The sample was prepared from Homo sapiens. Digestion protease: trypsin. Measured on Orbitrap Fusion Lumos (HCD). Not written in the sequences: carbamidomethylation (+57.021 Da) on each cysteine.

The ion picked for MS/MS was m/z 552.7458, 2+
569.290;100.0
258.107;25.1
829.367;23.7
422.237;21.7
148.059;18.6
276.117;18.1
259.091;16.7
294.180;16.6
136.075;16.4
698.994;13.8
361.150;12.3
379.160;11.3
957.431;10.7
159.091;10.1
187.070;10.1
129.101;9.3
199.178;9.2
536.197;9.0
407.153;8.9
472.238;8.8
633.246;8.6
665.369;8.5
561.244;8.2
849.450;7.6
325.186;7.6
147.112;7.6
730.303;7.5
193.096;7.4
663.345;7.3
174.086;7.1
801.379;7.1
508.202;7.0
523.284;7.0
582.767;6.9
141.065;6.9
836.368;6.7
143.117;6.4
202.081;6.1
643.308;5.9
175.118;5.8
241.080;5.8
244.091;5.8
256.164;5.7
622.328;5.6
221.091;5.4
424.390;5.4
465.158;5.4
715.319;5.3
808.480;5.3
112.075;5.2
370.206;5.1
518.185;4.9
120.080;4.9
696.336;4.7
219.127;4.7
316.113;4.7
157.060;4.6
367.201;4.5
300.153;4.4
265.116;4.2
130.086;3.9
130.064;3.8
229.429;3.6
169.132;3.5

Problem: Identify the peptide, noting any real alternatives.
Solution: ADGYEPPVQE
Estimated probability: 0.99

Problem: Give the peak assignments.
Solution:
136.075,imm. Y
148.059,y1
187.070,b2
193.096,GY-CO internal
221.091,GY internal
244.091,b3
258.107,y2-H2O
259.091,y2-NH3
276.117,y2
294.180,PPV internal
325.186,PVQ internal
379.160,a4
407.153,b4
422.237,PPVQ internal
465.158,DGYE internal
472.238,y4
508.202,a5
518.185,b5-H2O
536.197,b5
569.290,y5
633.246,b6
730.303,b7
829.367,b8
957.431,b9

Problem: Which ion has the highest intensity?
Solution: m/z 569.290 is y5: the last 5 residues (PPVQE), charge 1+.

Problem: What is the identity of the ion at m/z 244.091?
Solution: m/z 244.091 = b3; the first 3 residues (ADG), charge 1+.